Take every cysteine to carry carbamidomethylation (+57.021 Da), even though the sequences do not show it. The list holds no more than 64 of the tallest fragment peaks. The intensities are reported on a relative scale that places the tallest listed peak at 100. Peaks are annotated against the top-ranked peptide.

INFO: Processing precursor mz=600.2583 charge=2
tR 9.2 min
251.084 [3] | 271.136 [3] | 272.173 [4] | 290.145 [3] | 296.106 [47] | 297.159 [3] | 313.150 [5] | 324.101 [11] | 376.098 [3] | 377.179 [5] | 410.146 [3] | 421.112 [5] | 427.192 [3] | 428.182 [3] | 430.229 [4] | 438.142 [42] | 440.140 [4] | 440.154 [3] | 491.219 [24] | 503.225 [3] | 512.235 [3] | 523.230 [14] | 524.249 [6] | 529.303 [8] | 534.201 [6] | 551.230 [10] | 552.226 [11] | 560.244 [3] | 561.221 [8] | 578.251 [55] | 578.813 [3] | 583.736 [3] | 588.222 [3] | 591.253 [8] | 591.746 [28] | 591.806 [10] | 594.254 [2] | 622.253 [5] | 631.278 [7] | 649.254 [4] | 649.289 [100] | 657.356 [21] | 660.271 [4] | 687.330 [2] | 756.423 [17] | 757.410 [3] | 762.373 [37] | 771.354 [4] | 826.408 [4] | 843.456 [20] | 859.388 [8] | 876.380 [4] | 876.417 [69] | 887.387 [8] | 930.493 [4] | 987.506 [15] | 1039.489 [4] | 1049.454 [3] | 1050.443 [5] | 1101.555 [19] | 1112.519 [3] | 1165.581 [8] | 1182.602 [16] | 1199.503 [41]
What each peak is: 290.145 [y2+], 377.179 [y3+], 491.219 [y4+], 578.251 [y5+], 649.289 [y6+], 762.373 [y7+], 876.417 [y8+], 1039.489 [y9+], 324.101 [b2+], 438.142 [b3+], 551.230 [b4+], 560.244 [y5-H2O+], 561.221 [y5-NH3+], 631.278 [y6-H2O+], 859.388 [y8-NH3+], 421.112 [b3-NH3+], 534.201 [b4-NH3+], 296.106 [a2+], 410.146 [a3+], 523.230 [a4+], 591.253 [precursor-H2O++], 591.746 [precursor-NH3++], 1199.503 [precursor+]
Likeliest peptide: CYNLASNSDR - 99%
Elemental formula: C47H74N16O19S; Explained intensity: 68%; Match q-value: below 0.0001; Protein match: Haloacid dehalogenase-like hydrolase (Amuc_0680, B2UPY2); Protein positions: 235-244
Likely interfering peptide: VNGSSVQVEGPK [z=2] - 430.229 [y4+], 657.356 [y6+], 756.423 [y7+], 843.456 [y8+], 930.493 [y9+], 987.506 [y10+], 1101.555 [y11+]

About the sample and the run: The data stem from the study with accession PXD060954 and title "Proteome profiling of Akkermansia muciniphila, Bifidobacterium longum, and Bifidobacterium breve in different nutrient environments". Species: Akkermansia muciniphila ATCC BAA-835. Digestion of the proteins employed trypsin. The instrument was timsTOF Pro.